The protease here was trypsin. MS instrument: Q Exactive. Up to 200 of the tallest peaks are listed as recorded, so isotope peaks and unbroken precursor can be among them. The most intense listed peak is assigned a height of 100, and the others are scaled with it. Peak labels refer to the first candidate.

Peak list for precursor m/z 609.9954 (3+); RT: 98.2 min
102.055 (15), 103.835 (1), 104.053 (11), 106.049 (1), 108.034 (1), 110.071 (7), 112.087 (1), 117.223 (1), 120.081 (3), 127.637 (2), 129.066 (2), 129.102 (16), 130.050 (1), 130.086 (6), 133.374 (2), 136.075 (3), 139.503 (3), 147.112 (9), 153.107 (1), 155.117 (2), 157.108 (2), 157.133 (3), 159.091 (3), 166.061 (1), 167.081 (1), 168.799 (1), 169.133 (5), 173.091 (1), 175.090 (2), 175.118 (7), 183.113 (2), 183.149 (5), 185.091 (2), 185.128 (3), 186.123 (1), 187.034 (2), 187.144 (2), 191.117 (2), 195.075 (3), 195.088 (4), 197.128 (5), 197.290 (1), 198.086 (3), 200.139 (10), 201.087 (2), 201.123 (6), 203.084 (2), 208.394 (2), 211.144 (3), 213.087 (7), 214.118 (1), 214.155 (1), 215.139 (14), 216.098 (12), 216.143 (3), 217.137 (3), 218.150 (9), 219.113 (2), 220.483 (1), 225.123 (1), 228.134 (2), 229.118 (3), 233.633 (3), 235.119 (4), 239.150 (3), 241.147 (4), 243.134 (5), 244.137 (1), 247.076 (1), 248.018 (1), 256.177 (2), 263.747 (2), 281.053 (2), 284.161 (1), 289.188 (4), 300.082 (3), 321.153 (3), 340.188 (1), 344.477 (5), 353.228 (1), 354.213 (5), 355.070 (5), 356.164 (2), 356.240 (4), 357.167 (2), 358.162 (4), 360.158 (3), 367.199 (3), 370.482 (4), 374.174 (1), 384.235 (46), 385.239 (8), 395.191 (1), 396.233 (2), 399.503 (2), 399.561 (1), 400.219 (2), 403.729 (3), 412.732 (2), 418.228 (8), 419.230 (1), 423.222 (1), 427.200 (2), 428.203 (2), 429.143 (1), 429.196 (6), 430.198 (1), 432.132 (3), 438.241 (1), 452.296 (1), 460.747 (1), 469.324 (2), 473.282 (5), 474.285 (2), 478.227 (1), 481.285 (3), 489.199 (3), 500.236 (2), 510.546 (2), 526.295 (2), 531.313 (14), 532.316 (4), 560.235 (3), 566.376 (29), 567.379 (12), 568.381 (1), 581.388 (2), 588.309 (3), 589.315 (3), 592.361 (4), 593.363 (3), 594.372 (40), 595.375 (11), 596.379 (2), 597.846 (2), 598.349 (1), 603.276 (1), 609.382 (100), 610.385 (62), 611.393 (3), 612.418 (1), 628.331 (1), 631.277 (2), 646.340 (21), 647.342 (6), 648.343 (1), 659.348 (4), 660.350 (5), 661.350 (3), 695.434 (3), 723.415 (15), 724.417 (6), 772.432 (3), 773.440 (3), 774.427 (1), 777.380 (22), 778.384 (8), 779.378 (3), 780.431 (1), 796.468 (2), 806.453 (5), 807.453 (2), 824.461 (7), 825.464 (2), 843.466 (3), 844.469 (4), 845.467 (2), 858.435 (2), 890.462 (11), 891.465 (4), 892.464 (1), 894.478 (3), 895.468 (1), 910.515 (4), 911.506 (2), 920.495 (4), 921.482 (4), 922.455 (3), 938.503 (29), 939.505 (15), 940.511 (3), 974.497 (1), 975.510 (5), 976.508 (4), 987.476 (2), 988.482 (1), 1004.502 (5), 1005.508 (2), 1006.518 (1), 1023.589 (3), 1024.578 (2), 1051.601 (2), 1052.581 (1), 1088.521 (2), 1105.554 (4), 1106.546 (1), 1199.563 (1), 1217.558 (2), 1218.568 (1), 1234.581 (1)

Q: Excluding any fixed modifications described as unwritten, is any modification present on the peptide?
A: The answer is no.

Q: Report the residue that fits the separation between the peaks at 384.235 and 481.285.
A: The residue matching the gap of 97.050 is proline (P), residue mass 97.053.

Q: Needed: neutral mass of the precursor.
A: Multiplying (m/z − 1.00728) by 3 gives a neutral mass of 1826.964 Da.

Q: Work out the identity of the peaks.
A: [(102.055, "imm. E"), (104.053, "imm. M"), (112.087, "imm. R-17"), (129.102, "y1-18"), (130.086, "y1-17"), (147.112, "y1"), (173.091, "internal-EA-28"), (183.149, "internal-LP-28"), (198.086, "internal-TN-18"), (200.139, "y2-18"), (201.087, "internal-EA"), (201.123, "y2-17"), (211.144, "internal-LP"), (216.098, "internal-TN"), (218.150, "y2"), (228.134, "internal-NL"), (229.118, "internal-DL"), (241.147, "b4^2"), (247.076, "internal-MD"), (289.188, "y3"), (340.188, "internal-PIE"), (356.240, "a3"), (358.162, "internal-DLE"), (360.158, "internal-IMD"), (384.235, "b3"), (385.239, "b3 M+1"), (400.219, "y4-18"), (403.729, "b7-18^2"), (412.732, "b7^2"), (418.228, "y4"), (419.230, "y4 M+1"), (429.196, "internal-DLEA"), (430.198, "internal-DLEA M+1"), (460.747, "b8-18^2"), (481.285, "b4"), (489.199, "internal-MDLE"), (526.295, "b9^2"), (531.313, "y5"), (532.316, "y5 M+1"), (566.376, "a5"), (567.379, "a5 M+1"), (568.381, "a5 M+2"), (594.372, "b5"), (595.375, "b5 M+1"), (596.379, "b5 M+2"), (628.331, "y6-18"), (646.340, "y6"), (647.342, "y6 M+1"), (648.343, "y6 M+2"), (723.415, "b6"), (724.417, "b6 M+1"), (777.380, "y7"), (778.384, "y7 M+1"), (796.468, "a7"), (806.453, "b7-18"), (807.453, "b7-18 M+1"), (824.461, "b7"), (825.464, "b7 M+1"), (890.462, "y8"), (891.465, "y8 M+1"), (892.464, "y8 M+2"), (910.515, "a8"), (920.495, "b8-18"), (921.482, "b8-17"), (938.503, "b8"), (939.505, "b8 M+1"), (940.511, "b8 M+2"), (987.476, "y9-17"), (988.482, "y9-17 M+1"), (1004.502, "y9"), (1005.508, "y9 M+1"), (1006.518, "y9 M+2"), (1088.521, "y10-17"), (1105.554, "y10"), (1217.558, "y11-17"), (1218.568, "y11-17 M+1")]

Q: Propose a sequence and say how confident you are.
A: RNLPIETNIMDLEAAK
Certainty: confident, 99%
Looks chimeric with: EIMALADLANR, charge 2, m/z 608.82; its peaks: y1 175.118, b2 243.134, b3 374.174, y4 473.282, y5 588.309, y6 659.348, y7 772.432, y8 843.466